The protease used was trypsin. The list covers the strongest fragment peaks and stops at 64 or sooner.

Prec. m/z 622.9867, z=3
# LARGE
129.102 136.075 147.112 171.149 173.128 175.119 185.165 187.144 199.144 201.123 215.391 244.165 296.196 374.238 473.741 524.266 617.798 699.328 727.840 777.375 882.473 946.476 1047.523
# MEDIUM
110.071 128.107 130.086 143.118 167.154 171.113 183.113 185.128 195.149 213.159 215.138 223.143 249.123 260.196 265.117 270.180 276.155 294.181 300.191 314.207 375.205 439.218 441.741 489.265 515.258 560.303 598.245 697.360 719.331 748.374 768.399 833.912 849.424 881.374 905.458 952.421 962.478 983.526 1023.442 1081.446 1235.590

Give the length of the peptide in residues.
Number of residues: 18.

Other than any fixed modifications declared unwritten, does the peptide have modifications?
Yes, it has deamidation on N15.

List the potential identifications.
VTIVGYGSQGHAHAN[Deamidated]NLK [very likely] / VTIVGYGSQGHAHANN[Deamidated]LK [long shot]

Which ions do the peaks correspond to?
147.11,y1
260.20,y2
374.24,y3
489.27,y4
560.30,y5
697.36,y6
768.40,y7
617.80,y12++
699.33,y13++
727.84,y14++
777.38,y15++
833.91,y16++
201.12,b2
314.21,b3
129.10,y1-H2O
130.09,y1-NH3
719.33,y14-NH3++
183.11,b2-H2O
296.20,b3-H2O
173.13,a2
185.17,internal IV-CO
187.14,internal TI-CO
213.16,internal IV
215.14,internal TI
270.18,internal IVG
110.07,H immonium
136.08,Y immonium